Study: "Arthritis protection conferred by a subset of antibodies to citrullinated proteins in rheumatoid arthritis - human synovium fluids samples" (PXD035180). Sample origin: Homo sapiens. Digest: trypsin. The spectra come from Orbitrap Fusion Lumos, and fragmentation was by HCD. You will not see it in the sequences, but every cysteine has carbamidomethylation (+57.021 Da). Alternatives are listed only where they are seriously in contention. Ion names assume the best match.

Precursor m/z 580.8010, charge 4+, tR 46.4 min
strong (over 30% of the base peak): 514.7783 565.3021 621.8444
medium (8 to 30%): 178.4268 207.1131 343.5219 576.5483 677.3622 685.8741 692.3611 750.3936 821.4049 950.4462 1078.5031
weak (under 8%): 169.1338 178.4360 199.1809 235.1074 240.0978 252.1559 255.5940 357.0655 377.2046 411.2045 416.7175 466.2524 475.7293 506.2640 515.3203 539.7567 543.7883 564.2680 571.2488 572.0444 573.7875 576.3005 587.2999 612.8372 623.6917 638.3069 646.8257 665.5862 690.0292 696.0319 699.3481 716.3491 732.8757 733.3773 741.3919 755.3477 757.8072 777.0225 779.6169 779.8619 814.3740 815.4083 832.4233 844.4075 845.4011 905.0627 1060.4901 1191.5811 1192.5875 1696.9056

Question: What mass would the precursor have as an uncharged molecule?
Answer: A neutral mass of 2319.175 Da follows from (m/z − 1.00728) × 4.

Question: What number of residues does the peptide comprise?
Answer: Residues: 20.

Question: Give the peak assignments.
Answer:
m/z 514.7783: y9^2+
m/z 565.3021: y10^2+
m/z 621.8444: y11^2+
m/z 685.8741: y12^2+
m/z 343.5219: y9^3+
m/z 750.3936: y13^2+
m/z 821.4049: b7
m/z 1078.5031: b9
m/z 950.4462: b8
m/z 677.3622: y12-NH3^2+
m/z 692.3611: b6
m/z 207.1131: a2
m/z 576.5483: parent-NH3^4+
m/z 377.2046: y10^3+
m/z 539.7567: b9^2+
m/z 466.2524: y8^2+
m/z 576.3005: parent-H2O^4+
m/z 696.0319: y18^3+
m/z 741.3919: y13-H2O^2+
m/z 612.8372: y11-H2O^2+
m/z 1192.5875: b10 iso1
m/z 1191.5811: b10
m/z 815.4083: y7-NH3
m/z 416.7175: y7^2+
m/z 638.3069: b11-NH3^2+
m/z 475.7293: b8^2+
m/z 411.2045: b7^2+
m/z 646.8257: b11^2+
m/z 235.1074: b2
m/z 1060.4901: b9-H2O
m/z 252.1559: y4^2+
m/z 506.2640: y9-NH3^2+
m/z 832.4233: y7

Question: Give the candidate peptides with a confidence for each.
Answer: AYKSELEEQLTPVAEETRAR (confidence 99%)